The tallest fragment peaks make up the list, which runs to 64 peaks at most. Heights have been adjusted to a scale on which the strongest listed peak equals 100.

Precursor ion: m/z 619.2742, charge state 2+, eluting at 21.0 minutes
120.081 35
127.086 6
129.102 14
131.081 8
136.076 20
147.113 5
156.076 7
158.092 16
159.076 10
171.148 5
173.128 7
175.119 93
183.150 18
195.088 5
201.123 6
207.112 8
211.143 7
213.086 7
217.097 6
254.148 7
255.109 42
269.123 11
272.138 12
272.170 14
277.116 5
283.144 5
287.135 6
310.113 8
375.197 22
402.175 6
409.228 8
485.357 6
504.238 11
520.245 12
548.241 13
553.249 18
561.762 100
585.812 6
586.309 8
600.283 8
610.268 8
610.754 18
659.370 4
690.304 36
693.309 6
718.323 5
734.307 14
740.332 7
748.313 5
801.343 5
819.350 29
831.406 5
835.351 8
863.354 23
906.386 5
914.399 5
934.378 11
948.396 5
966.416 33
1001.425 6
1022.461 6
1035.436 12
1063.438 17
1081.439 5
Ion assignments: {"175.12": "y(1)", "375.20": "y(3)", "504.24": "y(4)", "690.30": "y(6)", "819.35": "y(7)", "966.42": "y(8)", "561.76": "y(9)++", "272.14": "b(2)", "548.24": "b(4)", "734.31": "b(6)", "863.35": "b(7)", "934.38": "b(8)", "1063.44": "b(9)", "158.09": "y(1)-NH3", "287.14": "y(2)-NH3", "801.34": "y(7)-H2O", "948.40": "y(8)-H2O", "553.25": "y(9)-NH3++", "255.11": "b(2)-NH3", "402.18": "b(3)-NH3", "1035.44": "a(9)", "610.27": "prec-H2O++", "610.75": "prec-NH3++", "277.12": "internal-FE", "120.08": "imm(F)"}
Top hit: DRFEGEEAER, 0.99
Mods: none | Chemical formula: C50H76N16O21 | Intensity explained: 67% | Precursor neutral mass: 1236.534 Da | Stretches of unproven order: G5-E6
Looks chimeric with: FSSSSGYGGGSSR, 2+, precursor 618.27. Ions: y(6) 520.25, y(8) 740.33, y(10) 914.40, y(11) 1001.43

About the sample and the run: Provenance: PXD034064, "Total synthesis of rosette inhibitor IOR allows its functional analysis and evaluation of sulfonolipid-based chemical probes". Cleaved with trypsin.